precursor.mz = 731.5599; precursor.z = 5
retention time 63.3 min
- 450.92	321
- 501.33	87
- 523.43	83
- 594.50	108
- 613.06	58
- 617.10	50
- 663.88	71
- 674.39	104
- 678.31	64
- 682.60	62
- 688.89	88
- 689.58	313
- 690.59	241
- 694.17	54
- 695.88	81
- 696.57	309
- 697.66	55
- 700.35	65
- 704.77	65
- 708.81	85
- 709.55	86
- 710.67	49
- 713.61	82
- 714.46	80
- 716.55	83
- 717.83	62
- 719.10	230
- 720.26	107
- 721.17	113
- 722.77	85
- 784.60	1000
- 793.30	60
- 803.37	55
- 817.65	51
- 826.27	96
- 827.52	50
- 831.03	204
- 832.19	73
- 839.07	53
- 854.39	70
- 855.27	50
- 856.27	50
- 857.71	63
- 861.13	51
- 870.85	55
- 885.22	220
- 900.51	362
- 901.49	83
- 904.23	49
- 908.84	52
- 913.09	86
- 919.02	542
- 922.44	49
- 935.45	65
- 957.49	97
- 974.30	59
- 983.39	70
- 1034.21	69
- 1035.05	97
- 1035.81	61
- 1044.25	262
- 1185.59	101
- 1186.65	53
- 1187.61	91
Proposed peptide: HAHGDQYKATDMVIPGN[Deamidated]GKLELIYTPEGGQEQR
How sure: 80%
Also possible: none found
Observed mass: 3652.763 Da
Peak assignments:
y6: 674.39
y7: 803.37
y8: 900.51
y8++: 450.92
y12++: 695.88
y19++: 1044.25
y19+++: 696.57
b12++: 678.31
b14++: 784.60
b23+++: 831.03
b24+++: 885.22
y9-H2O: 983.39
y19-H2O++: 1035.05
b17++ or b25+++: 919.02
y8 13C: 901.49

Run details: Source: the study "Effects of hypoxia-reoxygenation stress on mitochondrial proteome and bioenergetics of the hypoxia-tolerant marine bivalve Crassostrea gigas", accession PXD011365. The sample analysed here came from Magallana gigas. Conditions of this sample: material: gill mitochondria. Protease: trypsin. The fragments were produced by CID. Expect fragment mass errors of up to 0.5 m/z.